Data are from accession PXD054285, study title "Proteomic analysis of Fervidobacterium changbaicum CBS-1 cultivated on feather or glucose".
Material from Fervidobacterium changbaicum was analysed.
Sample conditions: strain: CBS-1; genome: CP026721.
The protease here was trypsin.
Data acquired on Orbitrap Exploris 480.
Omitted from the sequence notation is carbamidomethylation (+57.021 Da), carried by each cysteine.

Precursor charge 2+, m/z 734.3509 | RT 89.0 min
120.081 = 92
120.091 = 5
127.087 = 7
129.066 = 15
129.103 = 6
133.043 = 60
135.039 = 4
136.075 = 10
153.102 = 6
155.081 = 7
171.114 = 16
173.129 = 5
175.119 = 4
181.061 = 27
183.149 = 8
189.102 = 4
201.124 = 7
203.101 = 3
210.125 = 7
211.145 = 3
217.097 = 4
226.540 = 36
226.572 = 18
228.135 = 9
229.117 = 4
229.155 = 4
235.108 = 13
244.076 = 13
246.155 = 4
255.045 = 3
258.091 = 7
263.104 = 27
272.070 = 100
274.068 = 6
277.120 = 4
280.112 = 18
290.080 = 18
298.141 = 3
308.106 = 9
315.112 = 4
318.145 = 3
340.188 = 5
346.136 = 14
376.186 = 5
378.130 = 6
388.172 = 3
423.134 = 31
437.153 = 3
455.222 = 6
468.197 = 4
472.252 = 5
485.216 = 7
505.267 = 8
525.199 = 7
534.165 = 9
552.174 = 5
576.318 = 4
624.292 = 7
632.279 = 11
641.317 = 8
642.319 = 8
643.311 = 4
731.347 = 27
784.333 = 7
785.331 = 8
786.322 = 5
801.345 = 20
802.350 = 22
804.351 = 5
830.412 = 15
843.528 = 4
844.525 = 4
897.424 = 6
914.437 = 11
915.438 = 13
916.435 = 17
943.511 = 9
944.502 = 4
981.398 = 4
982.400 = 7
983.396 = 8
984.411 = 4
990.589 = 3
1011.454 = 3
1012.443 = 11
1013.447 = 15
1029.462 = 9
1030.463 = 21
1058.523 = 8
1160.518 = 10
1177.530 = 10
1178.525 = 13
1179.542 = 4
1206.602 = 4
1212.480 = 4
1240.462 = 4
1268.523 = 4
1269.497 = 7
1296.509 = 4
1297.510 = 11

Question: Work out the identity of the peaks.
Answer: 120.081 immonium F; 133.043 immonium C(cam); 175.119 y1; 235.108 a2; 246.155 y2; 263.104 b2; 298.141 int. PEA; 376.186 int. FDL; 378.130 int. DFD; 455.222 y4-17; 472.252 y4; 525.199 b4; 632.279 y5; 731.347 y6; 830.412 y7; 943.511 y8; 1058.523 y9

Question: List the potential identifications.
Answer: FDFDLVVCPEAR, 99%

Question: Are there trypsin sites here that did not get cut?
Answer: The peptide contains none.